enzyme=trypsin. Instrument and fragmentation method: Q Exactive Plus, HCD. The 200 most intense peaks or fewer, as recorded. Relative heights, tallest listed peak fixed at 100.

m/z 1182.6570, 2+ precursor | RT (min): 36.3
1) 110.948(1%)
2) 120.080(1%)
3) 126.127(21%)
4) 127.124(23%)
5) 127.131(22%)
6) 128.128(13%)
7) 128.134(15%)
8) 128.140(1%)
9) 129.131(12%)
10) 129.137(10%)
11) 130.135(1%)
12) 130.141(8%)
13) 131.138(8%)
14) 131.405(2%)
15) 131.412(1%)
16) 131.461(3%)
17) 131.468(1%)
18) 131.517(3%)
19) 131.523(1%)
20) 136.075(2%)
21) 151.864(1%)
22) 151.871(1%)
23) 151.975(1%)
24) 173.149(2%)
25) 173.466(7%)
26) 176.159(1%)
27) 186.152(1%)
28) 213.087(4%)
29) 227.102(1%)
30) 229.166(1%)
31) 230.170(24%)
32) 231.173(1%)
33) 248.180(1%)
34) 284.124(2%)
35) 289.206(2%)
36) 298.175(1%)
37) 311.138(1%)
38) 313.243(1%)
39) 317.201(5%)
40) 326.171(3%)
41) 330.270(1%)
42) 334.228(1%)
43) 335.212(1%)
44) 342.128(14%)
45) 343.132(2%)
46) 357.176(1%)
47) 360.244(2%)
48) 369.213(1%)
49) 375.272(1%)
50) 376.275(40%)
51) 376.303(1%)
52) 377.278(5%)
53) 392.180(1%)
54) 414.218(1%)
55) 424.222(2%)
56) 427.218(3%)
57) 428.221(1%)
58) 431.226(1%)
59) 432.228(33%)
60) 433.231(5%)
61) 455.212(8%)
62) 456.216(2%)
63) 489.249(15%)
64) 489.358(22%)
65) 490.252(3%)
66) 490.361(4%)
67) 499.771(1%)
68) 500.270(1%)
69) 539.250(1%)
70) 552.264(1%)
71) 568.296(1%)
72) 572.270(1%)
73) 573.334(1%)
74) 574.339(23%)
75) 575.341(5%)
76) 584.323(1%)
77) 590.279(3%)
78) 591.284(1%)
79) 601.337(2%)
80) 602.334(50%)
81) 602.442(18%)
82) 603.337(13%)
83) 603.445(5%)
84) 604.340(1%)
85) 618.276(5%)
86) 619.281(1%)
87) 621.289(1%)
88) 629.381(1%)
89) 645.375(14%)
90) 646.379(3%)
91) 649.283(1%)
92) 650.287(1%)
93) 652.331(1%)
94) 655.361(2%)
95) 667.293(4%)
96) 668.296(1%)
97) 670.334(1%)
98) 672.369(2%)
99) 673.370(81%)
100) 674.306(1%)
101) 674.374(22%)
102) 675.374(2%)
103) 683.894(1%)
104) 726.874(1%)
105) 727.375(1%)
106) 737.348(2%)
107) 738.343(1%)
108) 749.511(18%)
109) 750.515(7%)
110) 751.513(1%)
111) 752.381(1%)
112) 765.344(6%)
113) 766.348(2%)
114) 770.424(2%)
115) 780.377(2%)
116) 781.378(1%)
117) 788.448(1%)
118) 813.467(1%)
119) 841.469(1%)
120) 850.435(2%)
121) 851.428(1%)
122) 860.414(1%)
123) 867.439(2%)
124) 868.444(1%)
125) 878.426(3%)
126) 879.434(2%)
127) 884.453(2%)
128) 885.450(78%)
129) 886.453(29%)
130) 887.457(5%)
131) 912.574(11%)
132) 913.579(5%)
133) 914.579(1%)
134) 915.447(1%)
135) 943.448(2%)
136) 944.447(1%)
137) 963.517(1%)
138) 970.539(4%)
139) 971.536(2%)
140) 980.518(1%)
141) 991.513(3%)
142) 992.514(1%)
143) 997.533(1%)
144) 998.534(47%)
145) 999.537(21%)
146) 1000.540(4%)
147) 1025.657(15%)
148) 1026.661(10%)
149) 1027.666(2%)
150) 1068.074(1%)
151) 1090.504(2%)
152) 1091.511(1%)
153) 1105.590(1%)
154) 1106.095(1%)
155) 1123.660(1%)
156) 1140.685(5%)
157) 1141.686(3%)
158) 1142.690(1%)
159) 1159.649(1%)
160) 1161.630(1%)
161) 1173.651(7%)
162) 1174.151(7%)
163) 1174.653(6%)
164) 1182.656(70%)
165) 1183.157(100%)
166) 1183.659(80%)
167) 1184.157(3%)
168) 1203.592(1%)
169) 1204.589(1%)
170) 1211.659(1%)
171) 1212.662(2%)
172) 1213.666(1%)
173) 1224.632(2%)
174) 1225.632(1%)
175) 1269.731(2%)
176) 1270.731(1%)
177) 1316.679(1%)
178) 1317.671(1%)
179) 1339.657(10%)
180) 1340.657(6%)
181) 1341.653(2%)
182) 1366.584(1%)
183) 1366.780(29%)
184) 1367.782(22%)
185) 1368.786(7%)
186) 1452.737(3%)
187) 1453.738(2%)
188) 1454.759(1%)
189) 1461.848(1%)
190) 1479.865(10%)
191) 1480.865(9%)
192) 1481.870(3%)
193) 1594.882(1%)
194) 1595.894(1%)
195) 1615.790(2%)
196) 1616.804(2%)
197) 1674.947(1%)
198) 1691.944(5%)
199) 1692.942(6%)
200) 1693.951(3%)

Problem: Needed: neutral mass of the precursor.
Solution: The value is 2363.299 Da, the product of (m/z − 1.00728) and 2.

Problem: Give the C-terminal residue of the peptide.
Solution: It is lysine (K).

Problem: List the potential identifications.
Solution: [TMT6plex]-SN[Deamidated]GLAPDIPEDLYFLIK[TMT6plex]
Match probability: 0.99

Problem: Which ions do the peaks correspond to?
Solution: 120.080 is Imm-F; 126.127 is reporter; 127.124 is reporter; 127.131 is reporter; 128.128 is reporter; 128.134 is reporter; 128.140 is reporter; 129.131 is reporter; 129.137 is reporter; 130.135 is reporter; 130.141 is reporter; 131.138 is reporter; 136.075 is Imm-Y; 213.087 is int PD; 227.102 is int PE; 230.170 is whole tag; 231.173 is whole tag iso1; 284.124 is int APD; 289.206 is a1; 311.138 is int YF; 317.201 is b1; 326.171 is int PDI; 342.128 is int PED; 343.132 is int PED iso1; 357.176 is int N[Deamidated]GLA; 376.275 is y1; 377.278 is y1 iso1; 392.180 is int DLY; 414.218 is b2-H2O; 424.222 is int LYF; 432.228 is b2; 433.231 is b2 iso1; 455.212 is int DIPE; 456.216 is int DIPE iso1; 489.249 is b3; 489.358 is y2; 490.252 is b3 iso1; 490.361 is y2 iso1; 539.250 is int DLYF; 552.264 is int PDIPE; 574.339 is a4; 575.341 is a4 iso1; 584.323 is b4-H2O; 602.334 is b4; 602.442 is y3; 603.337 is b4 iso1; 603.445 is y3 iso1; 604.340 is b4 iso2; 618.276 is int PEDLY; 619.281 is int PEDLY iso1; 645.375 is a5; 646.379 is a5 iso1; 655.361 is b5-H2O; 667.293 is int PDIPED; 668.296 is int PDIPED iso1; 673.370 is b5; 674.374 is b5 iso1; 675.374 is b5 iso2; 683.894 is y9 2+; 749.511 is y4; 750.515 is y4 iso1; 751.513 is y4 iso2; 765.344 is int PEDLYF; 766.348 is int PEDLYF iso1; 770.424 is b6; 867.439 is b7-H2O; 868.444 is b7-H2O iso1; 885.450 is b7; 886.453 is b7 iso1; 887.457 is b7 iso2; 912.574 is y5; 913.579 is y5 iso1; 914.579 is y5 iso2; 970.539 is a8; 971.536 is a8 iso1; 980.518 is b8-H2O; 998.534 is b8; 999.537 is b8 iso1; 1000.540 is b8 iso2; 1025.657 is y6; 1026.661 is y6 iso1; 1027.666 is y6 iso2; 1123.660 is y7-NH3; 1140.685 is y7; 1141.686 is y7 iso1; 1142.690 is y7 iso2; 1173.651 is parent-H2O 2+; 1174.151 is parent-H2O 2+ iso1; 1174.653 is parent-H2O 2+ iso2; 1182.656 is parent 2+; 1183.157 is parent 2+ iso1; 1183.659 is parent 2+ iso2; 1184.157 is parent 2+ iso3; 1224.632 is b10; 1225.632 is b10 iso1; 1269.731 is y8; 1270.731 is y8 iso1; 1339.657 is b11; 1340.657 is b11 iso1; 1341.653 is b11 iso2; 1366.780 is y9; 1367.782 is y9 iso1; 1368.786 is y9 iso2; 1452.737 is b12; 1453.738 is b12 iso1; 1461.848 is y10-H2O; 1479.865 is y10; 1480.865 is y10 iso1; 1481.870 is y10 iso2; 1594.882 is y11; 1595.894 is y11 iso1; 1615.790 is b13; 1616.804 is b13 iso1; 1691.944 is y12; 1692.942 is y12 iso1; 1693.951 is y12 iso2

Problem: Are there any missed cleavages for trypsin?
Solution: No, none.

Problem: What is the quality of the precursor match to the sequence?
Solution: From the calculated m/z, 1182.6588, an error of -1.5 ppm follows.